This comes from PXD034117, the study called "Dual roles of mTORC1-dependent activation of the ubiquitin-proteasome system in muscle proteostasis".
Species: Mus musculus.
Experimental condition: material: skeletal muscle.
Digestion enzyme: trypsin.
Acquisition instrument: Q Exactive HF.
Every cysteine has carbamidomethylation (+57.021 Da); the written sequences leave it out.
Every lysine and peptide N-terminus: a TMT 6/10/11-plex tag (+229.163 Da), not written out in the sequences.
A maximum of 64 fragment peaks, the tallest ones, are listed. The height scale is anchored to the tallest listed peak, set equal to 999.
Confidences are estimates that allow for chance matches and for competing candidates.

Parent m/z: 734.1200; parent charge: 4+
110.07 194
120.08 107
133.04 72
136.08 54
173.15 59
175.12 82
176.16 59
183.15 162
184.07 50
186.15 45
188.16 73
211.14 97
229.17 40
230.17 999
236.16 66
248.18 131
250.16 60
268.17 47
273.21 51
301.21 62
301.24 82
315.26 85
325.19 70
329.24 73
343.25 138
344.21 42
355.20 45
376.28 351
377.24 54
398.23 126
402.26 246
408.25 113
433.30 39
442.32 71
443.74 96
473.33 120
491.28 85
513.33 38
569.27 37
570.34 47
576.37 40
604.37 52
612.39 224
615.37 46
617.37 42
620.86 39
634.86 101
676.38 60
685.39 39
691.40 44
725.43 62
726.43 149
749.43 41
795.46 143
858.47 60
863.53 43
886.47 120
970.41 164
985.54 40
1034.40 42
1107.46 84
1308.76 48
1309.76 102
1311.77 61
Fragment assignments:
m/z 175.12: y1 +R
m/z 1034.40: y9
m/z 301.21: b1 +A
m/z 402.26: b2 +T
m/z 612.39: b4 +PL
m/z 726.43: b5 +N
m/z 886.47: b6 +C
m/z 985.54: b7 +V
m/z 970.41: y9-CH4SO
m/z 1107.46: y10-CH4SO
m/z 273.21: a1
m/z 858.47: a6
m/z 268.17: int. PLG
m/z 325.19: int. PLN
m/z 355.20: int. PLGS
m/z 110.07: H immonium
m/z 133.04: C(cam) immonium
m/z 136.08: Y immonium
m/z 230.17: whole tag
First choice: ATPLNCVVPLGSPLNHGCGTM[+15.9949]YSSR, very likely
PTMs: oxidation on M21
Elemental formula: C121[13C]4H202N35[15N]O39S3
Monoisotopic mass: 2932.4197 Da
Error: +10.6 ppm
Intensity explained: 44%
Observed mass: 2932.451 Da
Order not shown by the fragments: P3-L4, V8-H16, G17-S24